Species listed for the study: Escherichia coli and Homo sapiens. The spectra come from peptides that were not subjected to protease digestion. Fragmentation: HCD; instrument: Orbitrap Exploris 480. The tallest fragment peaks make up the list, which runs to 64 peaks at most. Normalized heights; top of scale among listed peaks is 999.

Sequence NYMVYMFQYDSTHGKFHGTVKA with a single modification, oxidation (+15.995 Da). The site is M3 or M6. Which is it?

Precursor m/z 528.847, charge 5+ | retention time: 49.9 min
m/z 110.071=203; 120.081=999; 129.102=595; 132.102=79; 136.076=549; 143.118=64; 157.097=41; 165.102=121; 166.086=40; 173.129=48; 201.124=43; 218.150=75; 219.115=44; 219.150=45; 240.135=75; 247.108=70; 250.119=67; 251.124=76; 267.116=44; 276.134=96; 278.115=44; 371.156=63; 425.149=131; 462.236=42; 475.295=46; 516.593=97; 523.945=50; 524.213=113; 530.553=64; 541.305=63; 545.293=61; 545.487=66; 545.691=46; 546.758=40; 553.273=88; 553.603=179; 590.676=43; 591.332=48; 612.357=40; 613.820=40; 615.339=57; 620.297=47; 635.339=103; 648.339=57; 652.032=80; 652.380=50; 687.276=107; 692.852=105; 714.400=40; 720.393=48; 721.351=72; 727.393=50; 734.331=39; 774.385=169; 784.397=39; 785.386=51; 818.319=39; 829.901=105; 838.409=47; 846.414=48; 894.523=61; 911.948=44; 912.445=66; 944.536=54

The site of modification is M3; the peptide is NYM[Oxidation]VYMFQYDSTHGKFHGTVKA. The site that agrees with b3 at 425.149, b4 at 524.213 and b5 at 687.276 is M3 and not M6.

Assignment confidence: secure
Fragment assignments: 110.07 = H immonium, 120.08 = F immonium, 136.08 = Y immonium, 201.12 = y2-NH3, 218.15 = y2, 250.12 = a2, 276.13 = int FQ, 278.12 = b2, 425.15 = b3, 462.24 = y13^3+, 475.30 = y5, 516.59 = y14^3+, 524.21 = b4, 541.31 = y10^2+, 612.36 = y6, 635.34 = y12^2+, 687.28 = b5, 692.85 = y13^2+, 774.39 = y14^2+, 818.32 = b6, 829.90 = y15-NH3^2+, 838.41 = y15^2+, 911.95 = y16^2+, 912.45 = y16^2+ M+1, 944.54 = y9